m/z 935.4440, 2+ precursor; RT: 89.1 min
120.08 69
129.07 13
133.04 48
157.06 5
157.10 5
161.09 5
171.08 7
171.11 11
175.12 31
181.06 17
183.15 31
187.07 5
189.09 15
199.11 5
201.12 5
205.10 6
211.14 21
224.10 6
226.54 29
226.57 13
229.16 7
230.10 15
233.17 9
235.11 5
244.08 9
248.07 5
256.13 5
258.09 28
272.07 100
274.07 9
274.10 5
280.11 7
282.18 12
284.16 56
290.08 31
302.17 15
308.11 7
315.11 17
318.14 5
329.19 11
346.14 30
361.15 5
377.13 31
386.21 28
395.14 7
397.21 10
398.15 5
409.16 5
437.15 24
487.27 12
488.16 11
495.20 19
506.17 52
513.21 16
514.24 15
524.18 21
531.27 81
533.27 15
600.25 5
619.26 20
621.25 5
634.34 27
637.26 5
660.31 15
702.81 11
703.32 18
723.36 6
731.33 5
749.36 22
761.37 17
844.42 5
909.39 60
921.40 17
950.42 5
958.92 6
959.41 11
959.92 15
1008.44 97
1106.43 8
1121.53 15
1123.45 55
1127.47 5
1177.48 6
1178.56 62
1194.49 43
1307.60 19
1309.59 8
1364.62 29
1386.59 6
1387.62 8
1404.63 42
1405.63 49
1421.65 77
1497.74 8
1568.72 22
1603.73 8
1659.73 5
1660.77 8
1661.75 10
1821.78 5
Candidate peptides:
1) STLFGGEGLVC[Carbamidomethyl]DFTGPGR | 0.99
Elemental formula: C81H124N22O27S; Theoretical neutral mass: 1868.8727 Da; Error: +0.4 ppm; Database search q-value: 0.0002; Protein's organism: Fervidobacterium changbaicum; Observed mass: 1868.873 Da; Residues whose order the peaks leave open: S1-T2, G8-V10, P16-G17
Interpreted peaks: imm. F at 120.08 | imm. C(cam) at 133.04 | a2 at 161.09 | b2-H2O at 171.08 | y1 at 175.12 | b2 at 189.09 | int(TGP) at 256.13 | b3-H2O at 284.16 | b3 at 302.17 | y3 at 329.19 | y4 at 386.21 | y5 at 487.27 | int(C[Carbamidomethyl]DFT) at 524.18 | y6 at 634.34 | y14-NH3++ at 702.81 | y14-NH3++ isotope at 703.32 | b8-H2O at 731.33 | b9-H2O at 844.42 | y8 at 909.39 | b11 at 1121.53 | y11 at 1178.56 | y12 at 1307.60 | y13 at 1364.62 | y14-NH3 at 1404.63 | y14-NH3 isotope at 1405.63 | y14 at 1421.65 | y15 at 1568.72

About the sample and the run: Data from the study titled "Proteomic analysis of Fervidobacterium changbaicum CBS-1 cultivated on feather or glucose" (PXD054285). The origin of the sample is Fervidobacterium changbaicum. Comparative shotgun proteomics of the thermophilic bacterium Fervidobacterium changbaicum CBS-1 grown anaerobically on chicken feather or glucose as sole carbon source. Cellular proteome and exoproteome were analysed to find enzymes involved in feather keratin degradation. Proteolysis was carried out with trypsin. Spectra were acquired on Orbitrap Exploris 480.